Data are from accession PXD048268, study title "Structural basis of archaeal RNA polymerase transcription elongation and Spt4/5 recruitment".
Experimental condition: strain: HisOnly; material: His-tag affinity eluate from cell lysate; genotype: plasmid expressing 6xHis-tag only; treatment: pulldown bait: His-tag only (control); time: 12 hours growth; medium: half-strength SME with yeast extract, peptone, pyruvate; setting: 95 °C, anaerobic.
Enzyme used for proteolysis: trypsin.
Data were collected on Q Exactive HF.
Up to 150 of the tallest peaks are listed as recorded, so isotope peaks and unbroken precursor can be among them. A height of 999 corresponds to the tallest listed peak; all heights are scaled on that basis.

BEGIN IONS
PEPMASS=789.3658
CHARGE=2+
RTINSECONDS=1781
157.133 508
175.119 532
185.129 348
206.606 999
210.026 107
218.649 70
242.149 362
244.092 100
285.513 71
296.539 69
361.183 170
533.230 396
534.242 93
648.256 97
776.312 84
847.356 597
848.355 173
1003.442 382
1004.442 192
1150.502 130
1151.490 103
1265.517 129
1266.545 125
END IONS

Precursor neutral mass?
Mass (neutral) 1576.717 Da, computed as (m/z − 1.00728) × 2.

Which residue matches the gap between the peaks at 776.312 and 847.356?
Subtraction gives 71.044, which matches the residue mass of alanine (A) (71.037).

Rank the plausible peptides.
ALGADFGVAQDGDADR, 99%

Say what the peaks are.
847.356: y8
175.119: y1
157.133: a2
533.230: y5
1003.442: y10
242.149: b3
185.129: b2
1004.442: y10 13C
848.355: y8 13C
361.183: y3
1150.502: y11
244.092: QD internal
648.256: y6
776.312: y7

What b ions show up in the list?
b2 and b3.

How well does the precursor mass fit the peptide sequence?
Calc. m/z 789.3632, error +3.3 ppm.

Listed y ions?
y1, y3, y5, y6, y7, y8, y10 and y11.